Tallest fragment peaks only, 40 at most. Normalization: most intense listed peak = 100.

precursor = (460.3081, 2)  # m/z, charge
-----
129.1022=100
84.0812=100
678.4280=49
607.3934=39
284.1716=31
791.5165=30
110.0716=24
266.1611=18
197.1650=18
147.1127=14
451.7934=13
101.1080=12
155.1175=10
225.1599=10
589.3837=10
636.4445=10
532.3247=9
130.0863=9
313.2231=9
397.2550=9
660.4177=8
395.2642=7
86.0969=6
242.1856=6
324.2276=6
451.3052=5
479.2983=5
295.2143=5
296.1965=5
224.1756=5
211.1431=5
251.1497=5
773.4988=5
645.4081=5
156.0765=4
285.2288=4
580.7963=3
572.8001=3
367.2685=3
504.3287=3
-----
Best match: KLAPLLHK - confident, 99%
Modifications: none
Chemical formula: C44H78N12O9
Precursor error: +0.2 ppm
Matched intensity: 87%
Backbone bonds with an ion: 6 of 7
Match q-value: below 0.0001
Protein: NIPSNAP domain-containing protein (SMACR_09107, A0A8S8ZKG7)
Protein positions: 203-210
Species: Sordaria macrospora
Precursor neutral mass: 918.602 Da
Stretches of unproven order: P4-L5
Identified fragments:
  84.08 K-NH3 immonium
  86.10 L/I immonium
  101.11 a1+
  110.07 H immonium
  129.10 y1-H2O+
  130.09 y1-NH3+
  147.11 y1+
  211.14 int(PL)
  224.18 b2-H2O+
  225.16 b2-NH3+
  242.19 b2+
  251.15 int(LH)
  266.16 y2-H2O+
  284.17 y2+
  285.23 a3+
  295.21 b3-H2O+
  296.20 b3-NH3+
  313.22 b3+
  324.23 int(PLL)
  395.26 int(LAPL)
  397.26 y3+
  451.31 p-H2O++
  451.79 p-NH3++
  607.39 y5+
  636.44 b6+
  678.43 y6+
  773.50 b7+
  791.52 y7+

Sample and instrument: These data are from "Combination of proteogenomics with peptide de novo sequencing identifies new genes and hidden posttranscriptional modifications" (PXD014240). The biological source of the sample is Sordaria macrospora. Recorded for this sample: strain: R19027 (wild type); genotype: wild type; genome: PRJNA391581; material: mycelium; time: 7 days; medium: BMM liquid medium; method: trypsin digestion, pH 8. Proteins were cut into peptides with trypsin.